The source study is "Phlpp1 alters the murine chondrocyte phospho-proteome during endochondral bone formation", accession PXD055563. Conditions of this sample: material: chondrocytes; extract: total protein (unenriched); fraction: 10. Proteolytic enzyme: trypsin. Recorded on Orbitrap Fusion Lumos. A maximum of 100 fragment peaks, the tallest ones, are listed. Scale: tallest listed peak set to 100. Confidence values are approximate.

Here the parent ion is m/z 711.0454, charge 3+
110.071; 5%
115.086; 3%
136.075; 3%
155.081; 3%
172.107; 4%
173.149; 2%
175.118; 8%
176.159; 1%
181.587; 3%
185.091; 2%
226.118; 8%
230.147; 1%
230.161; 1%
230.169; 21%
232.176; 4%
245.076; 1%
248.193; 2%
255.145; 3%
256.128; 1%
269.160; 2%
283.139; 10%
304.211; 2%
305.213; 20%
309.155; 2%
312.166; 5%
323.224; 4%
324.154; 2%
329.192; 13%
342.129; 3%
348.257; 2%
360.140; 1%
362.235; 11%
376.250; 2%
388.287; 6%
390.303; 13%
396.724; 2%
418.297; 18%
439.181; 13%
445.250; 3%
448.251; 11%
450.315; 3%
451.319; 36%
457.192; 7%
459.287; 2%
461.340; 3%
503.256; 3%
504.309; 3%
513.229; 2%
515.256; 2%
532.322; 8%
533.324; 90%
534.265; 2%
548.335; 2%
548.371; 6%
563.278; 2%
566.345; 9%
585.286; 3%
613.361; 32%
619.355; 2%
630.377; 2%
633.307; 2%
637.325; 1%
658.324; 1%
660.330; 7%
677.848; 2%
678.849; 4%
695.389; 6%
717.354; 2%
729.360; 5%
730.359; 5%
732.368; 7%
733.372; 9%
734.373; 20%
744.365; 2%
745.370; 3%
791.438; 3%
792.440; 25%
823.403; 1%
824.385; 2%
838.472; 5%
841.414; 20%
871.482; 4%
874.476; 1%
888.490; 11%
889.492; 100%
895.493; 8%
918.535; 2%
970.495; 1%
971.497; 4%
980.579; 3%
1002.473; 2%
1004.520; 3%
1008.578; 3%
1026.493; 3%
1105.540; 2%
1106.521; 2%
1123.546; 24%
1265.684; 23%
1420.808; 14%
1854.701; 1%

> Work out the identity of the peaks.
- 175.12: y1
- 305.21: intact tag
- 312.17: y3-NH3
- 329.19: y3
- 362.24: b1
- 459.29: b2
- 515.26: y5
- 613.36: b4
- 744.37: y8
- 823.40: y9-H2O
- 824.39: y9-NH3
- 838.47: b6
- 841.41: y9
- 895.49: b7
- 980.58: a8
- 1008.58: b8
- 1026.49: y11
- 1105.54: y12-H2O
- 1106.52: y12-NH3
- 1123.55: y12

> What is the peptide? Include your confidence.
[TMTpro]-GPPGPQGLPGQPGTAGEPGR (very high, 99%)
Probable co-eluting peptide: [TMTpro]-LDPPEDK[TMTpro]/2 at m/z 711.41, with y1 451.32, b2 533.32, y2 566.35, b3 630.38, y3 695.39, y4 792.44, y5 889.49, b6 971.50, y6 1004.52